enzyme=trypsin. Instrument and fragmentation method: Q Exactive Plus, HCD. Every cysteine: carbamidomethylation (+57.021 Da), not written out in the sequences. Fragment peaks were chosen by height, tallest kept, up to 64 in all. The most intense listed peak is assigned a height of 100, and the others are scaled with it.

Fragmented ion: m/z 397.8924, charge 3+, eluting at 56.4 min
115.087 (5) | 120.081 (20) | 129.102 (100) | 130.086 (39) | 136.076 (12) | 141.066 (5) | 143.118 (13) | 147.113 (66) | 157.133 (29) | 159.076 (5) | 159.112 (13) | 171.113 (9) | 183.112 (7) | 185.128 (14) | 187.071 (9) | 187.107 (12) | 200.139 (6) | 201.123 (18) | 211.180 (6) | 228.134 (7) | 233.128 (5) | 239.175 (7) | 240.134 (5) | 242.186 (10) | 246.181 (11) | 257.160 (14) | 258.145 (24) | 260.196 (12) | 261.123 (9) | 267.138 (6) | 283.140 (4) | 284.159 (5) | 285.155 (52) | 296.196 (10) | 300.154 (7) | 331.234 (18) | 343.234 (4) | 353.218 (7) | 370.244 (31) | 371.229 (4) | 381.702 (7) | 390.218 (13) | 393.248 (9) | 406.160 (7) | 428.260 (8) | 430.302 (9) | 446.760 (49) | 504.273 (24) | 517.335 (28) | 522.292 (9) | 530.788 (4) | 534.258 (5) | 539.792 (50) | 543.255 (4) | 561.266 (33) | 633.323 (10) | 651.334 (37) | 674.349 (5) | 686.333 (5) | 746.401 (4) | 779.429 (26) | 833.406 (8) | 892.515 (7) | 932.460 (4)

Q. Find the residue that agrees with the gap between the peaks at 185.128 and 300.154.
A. Difference 115.026, in line with aspartate (D) (residue mass 115.027).

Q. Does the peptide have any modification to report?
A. No modifications to list.

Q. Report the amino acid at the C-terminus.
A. Lysine (K)

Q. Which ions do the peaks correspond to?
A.
- 120.081: imm. F
- 129.102: y1-18
- 130.086: y1-17
- 147.113: y1
- 157.133: a2
- 159.076: internal AD-28
- 185.128: b2
- 187.071: internal AD
- 240.134: internal KE-18
- 242.186: internal LK
- 246.181: y2
- 258.145: internal KE
- 300.154: b3
- 353.218: internal LKE-18
- 371.229: internal LKE
- 381.702: y6-17(2+)
- 390.218: y6(2+)
- 393.248: y3
- 406.160: internal EEF
- 446.760: y7(2+)
- 504.273: y8(2+)
- 522.292: y4
- 530.788: y9-18(2+)
- 534.258: internal KEEF
- 539.792: y9(2+)
- 633.323: y5-18
- 651.334: y5
- 779.429: y6
- 892.515: y7

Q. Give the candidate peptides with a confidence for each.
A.
1) IADLKEEFVK (0.99)

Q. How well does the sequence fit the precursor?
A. The deviation from the calculated m/z of 397.8922 is +0.6 ppm.

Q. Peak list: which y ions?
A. y1, y2, y3, y4, y5, y6, y7, y8 and y9.

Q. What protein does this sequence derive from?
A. argininosuccinate synthase (AXG93_2982s1080, A0A176VXQ1), residues 164 to 173 (other genes whose proteins hold it: 1).